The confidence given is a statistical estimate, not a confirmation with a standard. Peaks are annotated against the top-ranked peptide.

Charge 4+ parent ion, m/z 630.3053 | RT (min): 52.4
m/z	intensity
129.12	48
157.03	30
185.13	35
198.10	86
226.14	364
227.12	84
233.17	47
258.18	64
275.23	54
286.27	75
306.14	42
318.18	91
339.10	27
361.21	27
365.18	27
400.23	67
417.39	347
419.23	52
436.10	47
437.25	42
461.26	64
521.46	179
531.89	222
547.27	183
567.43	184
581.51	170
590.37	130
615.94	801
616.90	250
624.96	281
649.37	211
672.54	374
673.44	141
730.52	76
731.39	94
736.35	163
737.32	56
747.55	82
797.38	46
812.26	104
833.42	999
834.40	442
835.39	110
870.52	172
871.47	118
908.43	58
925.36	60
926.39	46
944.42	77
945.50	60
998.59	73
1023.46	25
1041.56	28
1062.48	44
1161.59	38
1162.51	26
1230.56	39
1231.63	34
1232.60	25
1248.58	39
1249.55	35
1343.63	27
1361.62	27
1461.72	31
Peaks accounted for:
275.23	y2 +QK
461.26	y4 +GE
649.37	y6 +ST
736.35	y7 +S
833.42	y8 +P
417.39	y8²⁺
797.38	y15²⁺
286.27	b2 +RE
400.23	b3 +N
547.27	b4 +F
812.26	b6 +C(+47.98)N
925.36	b7 +I
1062.48	b8 +H
531.89	b8²⁺
1161.59	b9 +V
581.51	b9²⁺
1248.58	b10 +S
624.96	b10²⁺
1361.62	b11 +L
944.42	y9-NH3
1041.56	y10-NH3
908.43	b7-NH3
1230.56	b10-H2O
615.94	b10-H2O²⁺
1343.63	b11-H2O
672.54	b11-H2O²⁺
737.32	y7 iso1
834.40	y8 iso1
1162.51	b9 iso1
1231.63	b10-H2O iso1
1249.55	b10 iso1
Putative peptide: RENFC(+47.98)NIHVSLVPQPSSTGEQK (confidence 85%)
PTMs: trioxidation on C5 | Formula: C105H168N32O38S | Calculated mass: 2517.1918 Da | Bonds covered: 14 of 21 | Protein match: CTP synthase 1 (CTPS1, P17812) | Protein's organism: Homo sapiens | Precursor neutral mass: 2517.192 Da | Residues the ladder does not order: R1-E2, C5-N6, V12-Q14, S17-T18, G19-E20, Q21-K22

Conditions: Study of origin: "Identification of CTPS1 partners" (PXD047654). Species of origin: Homo sapiens. Sample details: strain: HEK293T; material: cells; extract: GFP-Trap immunoprecipitate, on-bead tryptic digest. Proteolysis was carried out with trypsin. The measurements used Orbitrap Fusion as the mass spectrometer and HCD for fragmentation. Fragment masses are of low resolution, good to about 0.5 m/z.